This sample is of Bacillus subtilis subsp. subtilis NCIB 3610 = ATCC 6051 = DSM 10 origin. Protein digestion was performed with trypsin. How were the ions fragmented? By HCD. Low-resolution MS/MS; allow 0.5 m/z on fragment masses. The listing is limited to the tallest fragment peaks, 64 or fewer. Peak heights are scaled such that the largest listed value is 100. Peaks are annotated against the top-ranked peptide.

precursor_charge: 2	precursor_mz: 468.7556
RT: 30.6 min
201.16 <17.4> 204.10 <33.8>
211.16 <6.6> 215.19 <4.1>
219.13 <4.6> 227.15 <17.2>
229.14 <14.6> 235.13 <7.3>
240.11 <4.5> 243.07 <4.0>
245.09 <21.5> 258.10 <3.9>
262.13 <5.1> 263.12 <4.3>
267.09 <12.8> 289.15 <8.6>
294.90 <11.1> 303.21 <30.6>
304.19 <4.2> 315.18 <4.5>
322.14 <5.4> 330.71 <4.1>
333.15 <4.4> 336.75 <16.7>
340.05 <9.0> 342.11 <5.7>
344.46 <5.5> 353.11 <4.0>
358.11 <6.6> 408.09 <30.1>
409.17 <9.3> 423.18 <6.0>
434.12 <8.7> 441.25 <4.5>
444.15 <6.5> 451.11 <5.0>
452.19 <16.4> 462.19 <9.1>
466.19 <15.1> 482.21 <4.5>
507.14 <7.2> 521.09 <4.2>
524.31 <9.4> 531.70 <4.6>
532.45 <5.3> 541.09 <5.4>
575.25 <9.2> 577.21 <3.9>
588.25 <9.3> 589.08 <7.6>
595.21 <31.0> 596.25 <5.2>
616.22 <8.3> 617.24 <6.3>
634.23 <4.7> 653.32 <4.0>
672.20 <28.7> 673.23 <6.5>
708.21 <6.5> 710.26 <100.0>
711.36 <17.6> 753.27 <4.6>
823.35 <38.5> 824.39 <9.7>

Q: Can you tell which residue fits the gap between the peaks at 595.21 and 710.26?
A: The spacing comes out at 115.05. That corresponds to aspartate (D), residue mass 115.03.

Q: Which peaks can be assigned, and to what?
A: y2 = 204.10, y3 = 303.21, y4 = 466.19, y5 = 595.21, y6 = 710.26, y7 = 823.35, b2 = 227.15, b3 = 342.11, b5 = 634.23, y5-H2O = 577.21, b5-H2O = 616.22, y5 13C = 596.25, y6 13C = 711.36, y7 13C = 824.39

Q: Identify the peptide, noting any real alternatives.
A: LLDEYVGK
Estimated confidence: 85%
Alternative assignments: LIDEYVGK, probability 15%

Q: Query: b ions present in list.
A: b2, b3 and b5.

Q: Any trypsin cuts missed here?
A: Count: 0.

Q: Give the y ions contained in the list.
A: y2, y3, y4, y5, y6 and y7.